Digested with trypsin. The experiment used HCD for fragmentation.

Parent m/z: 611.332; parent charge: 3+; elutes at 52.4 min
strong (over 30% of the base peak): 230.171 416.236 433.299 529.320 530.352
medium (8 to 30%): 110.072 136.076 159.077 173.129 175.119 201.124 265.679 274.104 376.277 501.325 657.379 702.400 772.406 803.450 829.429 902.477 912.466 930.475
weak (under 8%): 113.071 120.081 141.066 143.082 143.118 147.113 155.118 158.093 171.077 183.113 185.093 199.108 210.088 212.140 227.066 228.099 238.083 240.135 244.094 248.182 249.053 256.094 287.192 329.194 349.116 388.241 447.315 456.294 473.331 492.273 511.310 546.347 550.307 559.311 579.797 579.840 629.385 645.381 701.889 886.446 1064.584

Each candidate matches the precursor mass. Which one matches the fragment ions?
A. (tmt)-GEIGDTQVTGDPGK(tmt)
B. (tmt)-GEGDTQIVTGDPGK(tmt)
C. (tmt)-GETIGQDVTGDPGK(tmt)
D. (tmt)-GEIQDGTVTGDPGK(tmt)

Candidate D: (tmt)-GEIQDGTVTGDPGK(tmt).

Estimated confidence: 99%
Fragment matches:
141.07 int. GT-H2O
159.08 int. GT
173.13 int. TV-CO
183.11 int. TV-H2O
201.12 int. TV
230.17 intact tag
244.09 int. QD
256.09 int. DGT-H2O
265.68 y3++
274.10 int. DGT
287.19 b1
376.28 y1
388.24 a2
416.24 b2
433.30 y2
501.33 a3
511.31 b3-H2O
529.32 b3
530.35 y3
579.80 y10-NH3++
629.39 a4
645.38 y4
657.38 b4
702.40 y5
772.41 b5
803.45 y6
829.43 b6
902.48 a7
912.47 b7-H2O
930.48 b7